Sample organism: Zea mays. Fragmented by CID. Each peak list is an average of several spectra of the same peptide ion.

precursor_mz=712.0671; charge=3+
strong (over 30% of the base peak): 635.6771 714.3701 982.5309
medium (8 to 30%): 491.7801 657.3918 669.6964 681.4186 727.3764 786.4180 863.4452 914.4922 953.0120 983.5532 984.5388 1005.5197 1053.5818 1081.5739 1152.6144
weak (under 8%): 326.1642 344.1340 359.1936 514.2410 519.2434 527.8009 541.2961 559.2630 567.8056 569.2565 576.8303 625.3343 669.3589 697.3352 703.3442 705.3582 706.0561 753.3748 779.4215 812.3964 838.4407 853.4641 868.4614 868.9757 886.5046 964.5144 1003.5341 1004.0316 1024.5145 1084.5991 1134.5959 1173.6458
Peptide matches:
1. KTPAGLLGDEVAPVEGLKPSR	99%
Modifications: none | Chemical formula: C94H160N26O30 | Intensity explained: 53% | Bonds covered: 12 of 20 | Stretches of unproven order: P3-A4, G5-L7, G8-D9, G16-K18, P19-R21
Matched peaks:
- 326.1642: internal PVE
- 359.1936: y3
- 491.7801: y9 2+
- 541.2961: b11 2+
- 567.8056: b12-H2O 2+
- 625.3343: b13 2+
- 635.6771: y19 3+
- 657.3918: y6
- 669.3589: y20 3+
- 669.6964: y20 3+ M+1
- 681.4186: b7
- 706.0561: precursor-H2O 3+
- 727.3764: y14 2+
- 786.4180: y7
- 853.4641: b9
- 868.4614: y8-NH3
- 868.9757: y17 2+
- 953.0120: y19 2+
- 964.5144: b10-H2O
- 982.5309: b10
- 1003.5341: y20 2+
- 1053.5818: y10
- 1081.5739: b11
- 1134.5959: b12-H2O
- 1152.6144: b12